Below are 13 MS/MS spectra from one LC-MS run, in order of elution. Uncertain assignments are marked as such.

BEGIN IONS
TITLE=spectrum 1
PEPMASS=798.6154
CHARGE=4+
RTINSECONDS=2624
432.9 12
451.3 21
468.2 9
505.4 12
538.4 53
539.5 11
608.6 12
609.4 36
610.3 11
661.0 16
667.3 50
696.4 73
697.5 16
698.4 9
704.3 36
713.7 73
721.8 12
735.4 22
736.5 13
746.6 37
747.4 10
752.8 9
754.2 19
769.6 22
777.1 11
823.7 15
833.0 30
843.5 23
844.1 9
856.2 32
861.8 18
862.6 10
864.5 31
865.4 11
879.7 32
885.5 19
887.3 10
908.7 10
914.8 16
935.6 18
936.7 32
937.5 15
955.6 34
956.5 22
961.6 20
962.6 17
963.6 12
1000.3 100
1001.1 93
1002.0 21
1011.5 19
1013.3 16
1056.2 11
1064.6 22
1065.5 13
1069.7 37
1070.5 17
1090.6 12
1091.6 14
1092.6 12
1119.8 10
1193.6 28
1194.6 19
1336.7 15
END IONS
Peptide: [TMTpro]-AETEEAEEPEEDGEEHVC[Carbamidomethyl]VSASK[TMTpro] with a sodium ion in place of a proton (+21.982 Da); the site is not settled
Match confidence: 0.90
Not ruled out: none
Protein: Microtubule-associated protein 1B (MAP1B, P46821)
Fragment annotation: 1000.3 (y15++), 696.4 (y4), 538.4 (y2), 667.3 (y15+++), 1069.7 (b16++), 609.4 (y3), 955.6 (y6), 936.7 (b14++), 864.5 (b5), 1193.6 (b8), 843.5 (b12++), 735.4 (b4), 1064.6 (b7 or y16++), 956.5 (y6 13C), 451.3 (y1), 1194.6 (b8 13C), 754.2 (y11++), 935.6 (b6), 697.5 (y4 13C), 736.5 (b4 13C), 505.4 (b2), 865.4 (b5 13C), 539.5 (y2 13C), 777.1 (b11-H2O++ or y18+++), 610.3 (y3 13C)

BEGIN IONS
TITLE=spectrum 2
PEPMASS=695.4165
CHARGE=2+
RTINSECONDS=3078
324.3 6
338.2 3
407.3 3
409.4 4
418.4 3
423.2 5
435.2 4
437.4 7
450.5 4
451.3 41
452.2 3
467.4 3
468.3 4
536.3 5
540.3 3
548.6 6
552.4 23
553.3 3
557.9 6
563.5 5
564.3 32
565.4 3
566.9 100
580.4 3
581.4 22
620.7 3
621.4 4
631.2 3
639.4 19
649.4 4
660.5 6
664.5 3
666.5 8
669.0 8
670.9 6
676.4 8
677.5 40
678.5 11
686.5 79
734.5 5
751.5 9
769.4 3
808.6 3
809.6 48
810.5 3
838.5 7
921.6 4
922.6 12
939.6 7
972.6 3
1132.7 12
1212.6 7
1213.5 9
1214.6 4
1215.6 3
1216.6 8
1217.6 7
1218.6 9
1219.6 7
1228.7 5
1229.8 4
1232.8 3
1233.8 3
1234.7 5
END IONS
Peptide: QEPLLIGSTK[TMTpro]
Match confidence: 0.99
Not ruled out: none
Modified residues: a TMTpro tag on K10 | Share of listed intensity explained: 73% | Protein: Fatty acid synthase (FASN, P49327) | Residues the ladder does not order: Q1-E2, P3-L4, I6-G7
Fragment annotation: 566.9 (y8++), 686.5 (p-H2O++), 809.6 (y5), 451.3 (y1), 677.5 (b6-NH3), 564.3 (b5-NH3), 552.4 (y2), 581.4 (b5), 639.4 (y3), 922.6 (y6), 1132.7 (y8), 751.5 (b7), 666.5 (a6), 676.4 (b6-H2O), 838.5 (b8), 939.6 (b9), 734.5 (b7-NH3), 563.5 (b5-H2O), 621.4 (y3-H2O), 468.3 (b4), 921.6 (b9-H2O), 338.2 (b3-NH3), 810.5 (y5 13C), 565.4 (b5-NH3 13C), 553.3 (y2 13C), 452.2 (y1 13C)

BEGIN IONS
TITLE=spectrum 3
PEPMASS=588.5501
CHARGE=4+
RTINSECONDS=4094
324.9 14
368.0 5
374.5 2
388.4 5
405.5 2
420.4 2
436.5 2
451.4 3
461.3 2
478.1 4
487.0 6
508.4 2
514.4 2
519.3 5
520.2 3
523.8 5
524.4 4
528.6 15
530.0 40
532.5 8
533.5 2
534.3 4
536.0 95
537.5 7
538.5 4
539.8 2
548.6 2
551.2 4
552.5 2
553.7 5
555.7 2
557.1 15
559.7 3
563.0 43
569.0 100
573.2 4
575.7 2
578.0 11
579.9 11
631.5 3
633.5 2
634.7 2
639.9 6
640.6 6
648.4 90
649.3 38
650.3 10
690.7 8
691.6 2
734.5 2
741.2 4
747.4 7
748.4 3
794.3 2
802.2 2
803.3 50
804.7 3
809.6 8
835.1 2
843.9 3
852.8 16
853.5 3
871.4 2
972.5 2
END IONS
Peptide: DFHVDEQTTVK[TMTpro]VPMMNR
Match confidence: 0.99
Not ruled out: none
Modified residues: a TMTpro tag on K11 | Share of listed intensity explained: 64% | Protein: Alpha-1-antiproteinase (SERPINA1, P34955) | Residues the ladder does not order: D1-Q7, V10-K11, M14-R17
Fragment annotation: 569.0 (b12+++), 536.0 (b11+++), 648.4 (y5), 803.3 (b11++), 649.3 (y5 13C), 852.8 (b12++), 528.6 (b9-H2O++ or b9-NH3++), 324.9 (y5++), 578.0 (b10-H2O++), 690.7 (y9++), 747.4 (y6), 639.9 (y8++), 551.2 (y4), 534.3 (y4-NH3), 748.4 (y6 13C), 871.4 (b7), 972.5 (b8)

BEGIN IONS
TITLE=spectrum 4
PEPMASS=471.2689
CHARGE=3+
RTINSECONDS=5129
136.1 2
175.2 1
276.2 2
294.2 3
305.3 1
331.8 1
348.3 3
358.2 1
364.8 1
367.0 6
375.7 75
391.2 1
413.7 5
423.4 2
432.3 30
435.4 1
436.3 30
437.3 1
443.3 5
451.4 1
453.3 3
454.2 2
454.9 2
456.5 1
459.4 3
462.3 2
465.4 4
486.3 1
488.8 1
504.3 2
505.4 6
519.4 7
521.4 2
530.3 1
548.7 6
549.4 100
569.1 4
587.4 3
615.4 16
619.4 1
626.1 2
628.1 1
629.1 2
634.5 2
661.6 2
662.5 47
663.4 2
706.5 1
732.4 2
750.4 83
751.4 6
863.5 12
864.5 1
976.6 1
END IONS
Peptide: [TMTpro]-MLLYT[Dehydrated]EVTR
Match confidence: 0.90
Not ruled out: none
Modified residues: a TMTpro tag on the N-terminus and dehydration on T5 | Share of listed intensity explained: 84% | Residues the ladder does not order: T8-R9
Fragment annotation: 549.4 (b2), 750.4 (y6), 375.7 (y6++), 662.5 (b3), 436.3 (b1), 432.3 (y7++), 863.5 (y7), 519.4 (b6++), 751.4 (y6 13C), 569.1 (b7++), 465.4 (p-H2O+++), 587.4 (y5), 294.2 (y5++), 276.2 (y2), 454.9 (b5++), 423.4 (y7-H2O++), 504.3 (y4), 136.1 (Imm-Y), 634.5 (a3), 732.4 (y6-H2O), 663.4 (b3 13C), 864.5 (y7 13C), 437.3 (b1 13C), 976.6 (y8)

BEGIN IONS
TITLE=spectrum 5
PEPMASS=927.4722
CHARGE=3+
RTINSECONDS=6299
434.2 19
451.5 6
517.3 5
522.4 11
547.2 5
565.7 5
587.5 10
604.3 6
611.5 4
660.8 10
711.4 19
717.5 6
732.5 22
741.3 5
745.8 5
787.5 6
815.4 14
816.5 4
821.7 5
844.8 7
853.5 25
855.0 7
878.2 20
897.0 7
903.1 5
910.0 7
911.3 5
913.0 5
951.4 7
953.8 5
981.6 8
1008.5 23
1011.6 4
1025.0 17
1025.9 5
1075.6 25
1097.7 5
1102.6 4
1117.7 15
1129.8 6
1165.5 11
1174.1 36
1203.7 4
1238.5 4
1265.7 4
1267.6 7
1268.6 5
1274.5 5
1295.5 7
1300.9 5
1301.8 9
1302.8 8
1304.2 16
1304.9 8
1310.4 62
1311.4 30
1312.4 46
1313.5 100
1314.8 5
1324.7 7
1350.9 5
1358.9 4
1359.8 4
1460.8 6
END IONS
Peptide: no confident match

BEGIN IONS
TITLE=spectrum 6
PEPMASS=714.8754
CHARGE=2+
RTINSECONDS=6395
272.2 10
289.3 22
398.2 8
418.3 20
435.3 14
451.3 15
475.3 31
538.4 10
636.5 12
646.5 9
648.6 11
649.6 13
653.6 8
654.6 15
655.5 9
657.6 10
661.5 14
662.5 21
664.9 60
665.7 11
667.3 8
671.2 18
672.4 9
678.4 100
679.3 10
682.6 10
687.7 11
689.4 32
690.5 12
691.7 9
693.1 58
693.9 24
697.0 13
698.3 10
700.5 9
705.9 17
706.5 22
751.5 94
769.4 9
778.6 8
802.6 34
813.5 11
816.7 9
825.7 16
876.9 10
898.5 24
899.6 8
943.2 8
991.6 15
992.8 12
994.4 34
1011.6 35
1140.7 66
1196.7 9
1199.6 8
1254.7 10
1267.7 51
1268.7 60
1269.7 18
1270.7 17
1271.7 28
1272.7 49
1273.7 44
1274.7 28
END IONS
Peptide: [TMTpro]-LW[Dioxidation]DFIENR
Match confidence: 0.90
Not ruled out: none
Modified residues: a TMTpro tag on the N-terminus and dioxidation on W2 | Share of listed intensity explained: 33% | Protein: E3 ubiquitin-protein ligase makorin-2 (MKRN2, Q9H000) | Residues the ladder does not order: L1-W2, I5-E6
Fragment annotation: 678.4 (y5), 751.5 (b3), 1140.7 (b6), 1011.6 (y7 or b5), 994.4 (y7-NH3), 898.5 (b4), 289.3 (y2), 418.3 (b1 or y3), 705.9 (p-H2O++), 636.5 (b2), 679.3 (y5 13C), 1254.7 (b7), 272.2 (y2-NH3), 899.6 (b4 13C)

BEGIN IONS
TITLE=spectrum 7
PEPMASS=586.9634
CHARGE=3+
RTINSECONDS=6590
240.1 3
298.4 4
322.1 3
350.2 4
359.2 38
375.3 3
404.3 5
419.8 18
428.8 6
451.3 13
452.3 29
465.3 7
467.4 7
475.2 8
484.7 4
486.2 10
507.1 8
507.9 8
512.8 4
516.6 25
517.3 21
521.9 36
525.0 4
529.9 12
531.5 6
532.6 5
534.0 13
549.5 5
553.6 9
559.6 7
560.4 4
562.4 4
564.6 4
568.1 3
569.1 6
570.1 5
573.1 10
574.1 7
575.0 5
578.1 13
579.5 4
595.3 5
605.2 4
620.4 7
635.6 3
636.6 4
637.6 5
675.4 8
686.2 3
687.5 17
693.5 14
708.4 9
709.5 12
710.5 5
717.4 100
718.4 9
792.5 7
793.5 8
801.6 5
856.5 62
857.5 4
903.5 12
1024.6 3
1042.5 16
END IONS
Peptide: [TMTpro]-DTATYWPLNW[Dioxidation]R
Match confidence: 0.85
Not ruled out: anything else (confidence 0.15)
Modified residues: a TMTpro tag on the N-terminus and dioxidation on W10 | Share of listed intensity explained: 52% | Protein: Putative E3 ubiquitin-protein ligase UBR7 (UBR7, Q8N806) | Residues the ladder does not order: D1-T4, N9-R11
Fragment annotation: 717.4 (y5), 856.5 (b5), 359.2 (y5++), 521.9 (b6++), 452.3 (y6++), 419.8 (b5-H2O++), 1042.5 (b6), 693.5 (b4), 534.0 (y7++), 903.5 (y6), 718.4 (y5 13C), 507.1 (y3), 620.4 (y4), 428.8 (b5++), 857.5 (b5 13C), 1024.6 (b6-H2O)

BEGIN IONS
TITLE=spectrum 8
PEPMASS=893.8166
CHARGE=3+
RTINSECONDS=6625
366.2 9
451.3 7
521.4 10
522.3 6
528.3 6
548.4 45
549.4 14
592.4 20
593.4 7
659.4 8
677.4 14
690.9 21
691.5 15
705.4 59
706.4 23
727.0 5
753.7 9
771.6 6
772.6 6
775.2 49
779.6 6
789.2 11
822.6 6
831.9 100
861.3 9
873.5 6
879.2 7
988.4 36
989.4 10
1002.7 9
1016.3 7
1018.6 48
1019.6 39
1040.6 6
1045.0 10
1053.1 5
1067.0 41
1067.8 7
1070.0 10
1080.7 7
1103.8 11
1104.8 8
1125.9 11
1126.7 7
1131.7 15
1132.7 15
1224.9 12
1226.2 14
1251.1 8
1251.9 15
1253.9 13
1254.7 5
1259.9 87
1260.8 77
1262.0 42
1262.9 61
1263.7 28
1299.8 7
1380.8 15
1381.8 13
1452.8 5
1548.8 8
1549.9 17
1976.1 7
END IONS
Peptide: none found

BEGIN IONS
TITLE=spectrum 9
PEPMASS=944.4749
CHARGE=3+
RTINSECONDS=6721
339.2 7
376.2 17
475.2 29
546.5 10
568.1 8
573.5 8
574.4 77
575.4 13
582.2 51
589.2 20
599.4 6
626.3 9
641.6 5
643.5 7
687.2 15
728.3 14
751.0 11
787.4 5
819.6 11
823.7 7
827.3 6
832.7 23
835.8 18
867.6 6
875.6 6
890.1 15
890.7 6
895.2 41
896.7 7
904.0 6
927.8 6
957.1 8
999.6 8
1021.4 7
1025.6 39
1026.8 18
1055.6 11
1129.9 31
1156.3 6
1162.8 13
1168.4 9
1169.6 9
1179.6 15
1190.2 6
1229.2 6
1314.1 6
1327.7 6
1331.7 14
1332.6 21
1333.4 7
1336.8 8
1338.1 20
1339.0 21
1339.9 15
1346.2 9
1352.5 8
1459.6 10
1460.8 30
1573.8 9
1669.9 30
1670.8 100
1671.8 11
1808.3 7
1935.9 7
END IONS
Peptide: [TMTpro]-AVVPGPAEHPLQYNYTFW[Dioxidation]YSR
Match confidence: 0.85
Not ruled out: anything else (confidence 0.15)
Modified residues: a TMTpro tag on the N-terminus and dioxidation on W18 | Share of listed intensity explained: 52% | Protein: Eukaryotic translation initiation factor 4E type 2 (EIF4E2, O60573) | Residues the ladder does not order: P4-G5, P6-A7, P10-L11, N14-R21
Fragment annotation: 574.4 (b3), 582.2 (b9++), 895.2 (y13-H2O++), 1025.6 (b8), 1129.9 (y18++), 1669.9 (y12), 475.2 (b2), 832.7 (b13++), 1026.8 (b8 13C), 835.8 (y12++), 376.2 (b1), 687.2 (b11++), 1331.7 (y9), 728.3 (b5), 575.4 (b3 13C), 1162.8 (b9), 751.0 (b12++), 819.6 (y20+++), 1459.6 (y10), 546.5 (a3), 626.3 (y4-NH3), 1168.4 (y8), 896.7 (b7), 1935.9 (y14), 904.0 (y13++)

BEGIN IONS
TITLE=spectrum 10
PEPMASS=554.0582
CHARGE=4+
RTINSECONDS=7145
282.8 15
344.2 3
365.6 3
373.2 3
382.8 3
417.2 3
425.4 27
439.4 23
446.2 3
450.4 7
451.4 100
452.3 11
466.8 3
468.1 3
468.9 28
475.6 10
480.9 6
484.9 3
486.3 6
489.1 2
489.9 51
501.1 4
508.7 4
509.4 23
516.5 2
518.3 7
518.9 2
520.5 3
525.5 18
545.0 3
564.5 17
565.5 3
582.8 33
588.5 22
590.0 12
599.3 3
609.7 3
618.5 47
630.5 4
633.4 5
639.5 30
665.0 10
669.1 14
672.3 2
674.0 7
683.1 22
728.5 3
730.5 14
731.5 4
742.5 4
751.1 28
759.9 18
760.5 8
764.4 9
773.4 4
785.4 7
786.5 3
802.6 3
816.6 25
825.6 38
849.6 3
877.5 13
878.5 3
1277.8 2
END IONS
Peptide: [TMTpro]-VTN[Ammonia-loss]GAFTGEISPGMIK[TMTpro]
Match confidence: 0.70
Not ruled out: anything else (confidence 0.30)
Fragment annotation: 451.4 (y1), 489.9 (b7++), 618.5 (y9++), 825.6 (b14++), 582.8 (b9++), 639.5 (b10++), 751.1 (b13-H2O++), 468.9 (y6++), 425.4 (y5++), 816.6 (b14-H2O++), 509.4 (b8-H2O++), 439.4 (b6++), 683.1 (b11++), 759.9 (b13++), 525.5 (y7++), 564.5 (y2), 282.8 (y2++), 730.5 (b5), 669.1 (y10++), 877.5 (b6), 590.0 (y8++), 452.3 (y1 13C), 674.0 (b11-H2O++), 518.3 (b8++), 742.5 (y11++), 630.5 (b10-H2O++), 878.5 (b6 13C), 565.5 (y2 13C), 849.6 (y5), 1277.8 (b10)

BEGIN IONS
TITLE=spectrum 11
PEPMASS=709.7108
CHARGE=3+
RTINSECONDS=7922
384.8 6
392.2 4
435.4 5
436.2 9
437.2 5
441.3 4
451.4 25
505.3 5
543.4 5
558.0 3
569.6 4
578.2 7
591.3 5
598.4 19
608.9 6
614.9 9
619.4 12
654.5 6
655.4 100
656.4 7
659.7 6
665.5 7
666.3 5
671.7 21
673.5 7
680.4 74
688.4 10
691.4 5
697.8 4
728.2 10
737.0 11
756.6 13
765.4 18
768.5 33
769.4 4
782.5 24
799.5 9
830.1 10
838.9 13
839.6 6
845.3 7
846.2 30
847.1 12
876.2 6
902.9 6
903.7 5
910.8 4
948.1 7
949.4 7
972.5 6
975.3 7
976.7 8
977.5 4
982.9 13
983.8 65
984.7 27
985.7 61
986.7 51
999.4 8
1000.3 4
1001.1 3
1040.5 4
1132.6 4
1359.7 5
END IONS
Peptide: [TMTpro]-SLNYW[Trp->Kynurenin]C[Carbamidomethyl]NLLGM[Oxidation]K[TMTpro]
Match confidence: 0.90
Not ruled out: none
Modified residues: a TMTpro tag on the N-terminus, oxidation to kynurenine on W5, carbamidomethylation on C6, oxidation on M11 and a TMTpro tag on K12 | Share of listed intensity explained: 49% | Protein: Glyoxalase domain-containing protein 4 (GLOD4, Q9HC38) | Residues the ladder does not order: S1-L2
Fragment annotation: 655.4 (y3), 680.4 (b8++), 768.5 (y4), 451.4 (y1), 782.5 (b4), 671.7 (b8-H2O++), 598.4 (y2), 765.4 (b10++ or b4-NH3), 838.9 (b11++), 756.6 (b10-H2O++), 619.4 (b3), 737.0 (b9++), 830.1 (b11-H2O++), 614.9 (b7-H2O++), 656.4 (y3 13C), 673.5 (y8++), 384.8 (y4++), 972.5 (b5), 505.3 (b2), 1359.7 (b8), 591.3 (a3), 769.4 (y4 13C), 441.3 (y5++), 1132.6 (b6)

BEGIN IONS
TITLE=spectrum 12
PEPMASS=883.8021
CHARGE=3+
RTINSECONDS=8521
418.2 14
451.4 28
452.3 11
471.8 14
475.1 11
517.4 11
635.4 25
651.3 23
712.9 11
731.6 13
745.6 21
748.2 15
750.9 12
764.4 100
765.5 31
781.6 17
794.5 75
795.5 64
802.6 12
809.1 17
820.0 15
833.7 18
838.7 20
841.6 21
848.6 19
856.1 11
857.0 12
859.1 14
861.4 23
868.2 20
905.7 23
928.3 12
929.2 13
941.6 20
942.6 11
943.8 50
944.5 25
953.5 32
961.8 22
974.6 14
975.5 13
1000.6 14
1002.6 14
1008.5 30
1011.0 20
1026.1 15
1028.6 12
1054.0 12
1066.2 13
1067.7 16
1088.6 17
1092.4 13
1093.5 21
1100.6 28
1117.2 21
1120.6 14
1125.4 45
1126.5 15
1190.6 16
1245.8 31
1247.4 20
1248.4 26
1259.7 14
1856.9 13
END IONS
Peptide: [TMTpro]-C[Carbamidomethyl]SVLPLSQN[Deamidated]QEFM[Oxidation]PFVK[TMTpro]
Match confidence: 0.50
Not ruled out: [TMTpro]-C[Carbamidomethyl]SVLPLSQ[Deamidated]NQEFM[Oxidation]PFVK[TMTpro] (confidence 0.40); [TMTpro]-C[Carbamidomethyl]SVLPLSQNQ[Deamidated]EFM[Oxidation]PFVK[TMTpro] (confidence 0.05)
Positional isomers that this scan does not fully resolve.
Protein: Glycine--tRNA ligase (GARS1, P41250)
Fragment annotation for the first candidate: 764.4 (b4), 794.5 (y4), 943.8 (y13++), 765.5 (b4 13C), 451.4 (y1), 651.3 (b3), 861.4 (b5), 1093.5 (y16++), 838.7 (y11++), 941.6 (y5), 1088.6 (y6), 781.6 (b11++), 974.6 (b6), 452.3 (y1 13C), 942.6 (y5 13C)

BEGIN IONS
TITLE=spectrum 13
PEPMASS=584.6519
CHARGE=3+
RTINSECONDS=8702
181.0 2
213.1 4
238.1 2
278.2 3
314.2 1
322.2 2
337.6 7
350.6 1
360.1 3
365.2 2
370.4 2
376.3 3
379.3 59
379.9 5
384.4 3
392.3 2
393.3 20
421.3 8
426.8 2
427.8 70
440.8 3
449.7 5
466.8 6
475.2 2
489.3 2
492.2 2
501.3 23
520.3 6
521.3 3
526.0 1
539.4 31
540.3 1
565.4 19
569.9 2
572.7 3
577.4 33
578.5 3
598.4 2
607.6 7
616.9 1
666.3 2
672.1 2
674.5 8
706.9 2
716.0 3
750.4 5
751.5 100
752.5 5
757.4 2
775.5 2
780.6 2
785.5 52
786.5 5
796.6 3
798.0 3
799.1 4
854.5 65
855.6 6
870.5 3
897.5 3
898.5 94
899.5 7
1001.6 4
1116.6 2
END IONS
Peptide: [TMTpro]-SFPDFPT[Dehydrated]PGVVFR
Match confidence: 0.75
Not ruled out: anything else (confidence 0.25)
Fragment annotation: 751.5 (b4), 898.5 (b5), 427.8 (y8++), 854.5 (y8), 379.3 (y7++), 577.4 (y5), 539.4 (b2), 501.3 (y9++), 674.5 (y6), 421.3 (y3), 899.5 (b5 13C), 607.6 (y11++), 855.6 (y8 13C), 520.3 (y4), 752.5 (b4 13C), 1001.6 (y9), 716.0 (b11++), 578.5 (y5 13C), 870.5 (a5), 598.4 (y11-H2O++), 322.2 (y2), 1116.6 (y10), 666.3 (b10++), 757.4 (y7), 392.3 (b1), 540.3 (b2 13C)

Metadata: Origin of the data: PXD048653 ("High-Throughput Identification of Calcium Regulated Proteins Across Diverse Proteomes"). Species: Homo sapiens. Proteome integral solubility alteration (PISA) thermal stability assays were used to find proteins whose thermostability changes with calcium, across human cell lysate, yeast lysate and mouse mitochondria. In these runs, HEK293T lysates treated with EGTA, calcium, magnesium or calcium plus magnesium were heated over a 42-62 °C gradient, and the soluble fractions were TMTpro-multiplexed and fractionated. Conditions of this sample: strain: HEK293T; material: cell lysate, soluble fraction after heating; treatment: thermal gradient 42-62 °C (PISA); fraction: 2. Proteins were proteolysed with trypsin. Acquired on Orbitrap Eclipse with CID. Fragments were measured at unit resolution, so match them within 0.5 m/z.